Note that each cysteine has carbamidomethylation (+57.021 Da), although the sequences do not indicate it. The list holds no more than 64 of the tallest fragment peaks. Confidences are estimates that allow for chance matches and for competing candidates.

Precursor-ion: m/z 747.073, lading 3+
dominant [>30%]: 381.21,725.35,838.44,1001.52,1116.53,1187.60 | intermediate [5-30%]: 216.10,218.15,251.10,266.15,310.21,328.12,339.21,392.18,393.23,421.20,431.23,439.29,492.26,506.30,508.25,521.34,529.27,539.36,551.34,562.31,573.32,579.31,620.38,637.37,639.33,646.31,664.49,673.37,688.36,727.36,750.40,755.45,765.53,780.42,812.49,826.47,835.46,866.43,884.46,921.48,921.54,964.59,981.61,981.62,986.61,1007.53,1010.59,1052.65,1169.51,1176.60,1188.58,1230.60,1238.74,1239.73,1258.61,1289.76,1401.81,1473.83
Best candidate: LIKPVLTSEAADYISQEYAK
Certainty: very likely
Lower-ranked matches: none in contention
Elemental formula: C102H163N23O33
Source protein: Maternal DNA replication licensing factor mcm3 (mmcm3, P49739)
Protein's organism: Xenopus laevis
Neutral mass: 2238.197 Da
Peak labels: 218.15 y(2) | 381.21 y(3) | 664.49 b(6) | 725.35 y(6) | 765.53 b(7) | 838.44 y(7) | 921.48 b(17)-17(2+) | 964.59 b(9)-17 | 981.61 b(9) | 1052.65 b(10) | 1116.53 y(9) | 1258.61 y(11)

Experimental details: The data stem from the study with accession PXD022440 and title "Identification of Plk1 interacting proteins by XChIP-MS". Species: Xenopus laevis. Sample conditions: material: chromatin immunoprecipitate from sperm nuclei replicated in egg extract; extract: formaldehyde cross-linked chromatin immunoprecipitation, in-gel tryptic digest. Proteolytic enzyme: trypsin. Source instrument: TripleTOF 4600.